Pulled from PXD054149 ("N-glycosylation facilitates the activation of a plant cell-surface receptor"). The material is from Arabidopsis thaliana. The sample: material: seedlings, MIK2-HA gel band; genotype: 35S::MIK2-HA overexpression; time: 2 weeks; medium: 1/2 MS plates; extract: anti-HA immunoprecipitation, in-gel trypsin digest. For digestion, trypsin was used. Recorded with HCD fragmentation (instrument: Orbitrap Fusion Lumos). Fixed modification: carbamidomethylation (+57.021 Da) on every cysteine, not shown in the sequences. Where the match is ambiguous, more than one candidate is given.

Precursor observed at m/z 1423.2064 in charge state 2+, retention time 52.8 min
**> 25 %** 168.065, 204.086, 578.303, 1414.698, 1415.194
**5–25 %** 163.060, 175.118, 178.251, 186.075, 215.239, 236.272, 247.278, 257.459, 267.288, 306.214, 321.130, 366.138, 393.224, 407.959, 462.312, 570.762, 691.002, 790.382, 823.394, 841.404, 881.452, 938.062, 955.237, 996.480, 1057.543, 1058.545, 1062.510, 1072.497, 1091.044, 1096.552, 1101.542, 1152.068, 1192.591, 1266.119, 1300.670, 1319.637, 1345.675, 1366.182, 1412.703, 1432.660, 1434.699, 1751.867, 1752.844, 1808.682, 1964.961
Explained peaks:
y1+ 175.118
y3+ 393.224
y5+ 578.303
y7+ 790.382
y10+ 1057.543
y18+ 1964.961
b8+ 881.452
b9+ 996.480
b12+ 1319.637
prec-NH3++ 1414.698
y10+ isotope 1058.545
prec-NH3++ isotope 1415.194
Top hit: DMLALTHVDVSHNNLQGPIPDNAAFR
Reliability: very likely, 90%
Alternative assignments: none found
PTMs: none; Theoretical neutral mass: 2844.3977 Da; Precursor mass error: +0.2 ppm; Neutral mass: 2844.398 Da; Order not fixed by the main ion series: D1-V8, V10-H12, N13-Q16, G17-I19, P20-D21, N22-A23, A24-F25